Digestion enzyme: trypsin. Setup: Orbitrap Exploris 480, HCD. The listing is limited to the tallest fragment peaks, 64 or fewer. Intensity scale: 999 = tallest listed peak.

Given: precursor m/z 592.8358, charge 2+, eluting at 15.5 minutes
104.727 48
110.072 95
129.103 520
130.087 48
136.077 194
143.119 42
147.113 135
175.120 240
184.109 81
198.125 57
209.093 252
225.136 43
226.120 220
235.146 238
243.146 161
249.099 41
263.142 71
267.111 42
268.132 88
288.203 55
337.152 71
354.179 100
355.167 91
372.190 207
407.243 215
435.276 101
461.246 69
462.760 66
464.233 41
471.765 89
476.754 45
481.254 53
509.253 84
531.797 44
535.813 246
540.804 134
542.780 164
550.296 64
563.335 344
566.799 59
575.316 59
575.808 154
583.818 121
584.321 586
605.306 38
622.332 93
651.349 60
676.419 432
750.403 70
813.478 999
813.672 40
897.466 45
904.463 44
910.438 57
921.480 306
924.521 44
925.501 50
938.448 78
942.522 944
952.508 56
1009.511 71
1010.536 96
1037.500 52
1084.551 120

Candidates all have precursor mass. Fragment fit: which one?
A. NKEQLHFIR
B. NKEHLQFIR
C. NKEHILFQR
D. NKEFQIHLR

Chosen: B (NKEHLQFIR). Matched b and y ion counts: 13 for A, 17 for B, 13 for C and 11 for D.

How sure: very high
Assignments:
110.07  immonium H
175.12  y1
225.14  b2-H2O
226.12  b2-NH3
243.15  b2
249.10  int EH-H2O
267.11  int EH
288.20  y2
354.18  b3-H2O
355.17  b3-NH3
372.19  b3
407.24  y6++
435.28  y3
462.76  y7-H2O++
471.77  y7++
481.25  a4
509.25  b4
535.81  y8++
563.34  y4
584.32  parent-NH3++
605.31  b5-NH3
622.33  b5
676.42  y5
750.40  b6
813.48  y6
897.47  b7
924.52  y7-H2O
925.50  y7-NH3
942.52  y7
1010.54  b8